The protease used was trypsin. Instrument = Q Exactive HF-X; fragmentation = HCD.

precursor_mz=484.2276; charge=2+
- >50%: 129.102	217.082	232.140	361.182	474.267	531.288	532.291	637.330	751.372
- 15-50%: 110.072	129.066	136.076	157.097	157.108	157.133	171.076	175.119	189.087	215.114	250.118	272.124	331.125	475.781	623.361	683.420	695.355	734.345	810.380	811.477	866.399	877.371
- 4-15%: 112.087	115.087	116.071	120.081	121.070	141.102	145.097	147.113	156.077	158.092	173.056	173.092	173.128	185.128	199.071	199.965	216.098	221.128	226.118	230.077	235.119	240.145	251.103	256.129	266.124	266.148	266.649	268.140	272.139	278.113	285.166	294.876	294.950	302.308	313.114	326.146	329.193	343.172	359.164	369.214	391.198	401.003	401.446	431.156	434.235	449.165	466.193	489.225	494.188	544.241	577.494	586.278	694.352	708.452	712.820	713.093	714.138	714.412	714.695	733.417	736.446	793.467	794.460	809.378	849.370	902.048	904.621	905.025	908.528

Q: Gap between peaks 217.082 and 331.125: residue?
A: The gap is 114.043, which matches asparagine (N), residue mass 114.043.

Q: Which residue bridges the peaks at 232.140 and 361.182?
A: The spacing of 129.042 matches glutamate (E), whose residue mass is 129.043.

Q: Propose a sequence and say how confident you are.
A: {"TDNYIEGR": "99%"}

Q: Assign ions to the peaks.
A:
mz,ion
112.087,imm(R-NH3)
136.076,imm(Y)
157.108,y1-H2O
158.092,y1-NH3
175.119,y1
189.087,a2
199.071,b2-H2O
215.114,y2-NH3
217.082,b2
230.077,DN internal
232.140,y2
250.118,NY-CO internal
278.113,NY internal
313.114,b3-H2O
331.125,b3
343.172,y3-H2O
361.182,y3
391.198,NYI internal
466.193,a4
474.267,y4
494.188,b4
637.330,y5
734.345,y6-NH3
751.372,y6
849.370,y7-NH3
866.399,y7

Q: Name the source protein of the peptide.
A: AMP deaminase (A0A0F7SNI5), residues 410 to 417.

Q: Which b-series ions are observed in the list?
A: b2, b3 and b4.